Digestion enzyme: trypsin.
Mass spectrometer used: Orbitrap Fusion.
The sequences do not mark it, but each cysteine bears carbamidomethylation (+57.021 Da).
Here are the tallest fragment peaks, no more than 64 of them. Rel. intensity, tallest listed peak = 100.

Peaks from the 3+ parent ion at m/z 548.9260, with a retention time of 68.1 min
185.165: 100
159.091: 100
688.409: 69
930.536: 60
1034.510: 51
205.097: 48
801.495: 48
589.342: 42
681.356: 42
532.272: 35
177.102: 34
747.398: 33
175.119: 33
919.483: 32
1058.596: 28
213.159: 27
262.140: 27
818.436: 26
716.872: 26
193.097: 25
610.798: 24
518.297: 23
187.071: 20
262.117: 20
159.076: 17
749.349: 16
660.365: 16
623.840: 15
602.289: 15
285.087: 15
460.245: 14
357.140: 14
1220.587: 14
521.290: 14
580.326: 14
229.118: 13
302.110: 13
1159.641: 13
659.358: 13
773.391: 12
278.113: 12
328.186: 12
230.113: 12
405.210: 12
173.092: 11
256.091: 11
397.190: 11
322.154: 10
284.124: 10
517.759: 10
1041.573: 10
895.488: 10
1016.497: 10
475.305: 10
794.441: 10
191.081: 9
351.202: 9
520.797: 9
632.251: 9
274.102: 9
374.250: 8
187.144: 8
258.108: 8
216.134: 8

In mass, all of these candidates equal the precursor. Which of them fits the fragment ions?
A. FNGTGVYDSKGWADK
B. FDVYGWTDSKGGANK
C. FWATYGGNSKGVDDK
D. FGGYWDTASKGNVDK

D fits best. A count of matched b and y ions gives 3 for A, 2 for B, 2 for C and 14 for D.

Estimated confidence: high
Fragment matches:
| m/z | ion |
|---|---|
| 262.140 | y2 |
| 532.272 | y5 |
| 660.365 | y6 |
| 747.398 | y7 |
| 818.436 | y8 |
| 919.483 | y9 |
| 460.245 | y9++ |
| 1034.510 | y10 |
| 517.759 | y10++ |
| 1220.587 | y11 |
| 610.798 | y11++ |
| 749.349 | y14++ |
| 205.097 | b2 |
| 262.117 | b3 |
| 1016.497 | y10-H2O |
| 602.289 | y11-NH3++ |
| 177.102 | a2 |
| 278.113 | internal-GGY |
| 159.091 | immonium W |
Looks chimeric with: VLDASTQEIVNTAKR (3+), giving y1 175.119, b2 213.159, b3 328.186, y3 374.250, y5 589.342, y6 688.409, y7 801.495, y8 930.536, y9 1058.596, y10 1159.641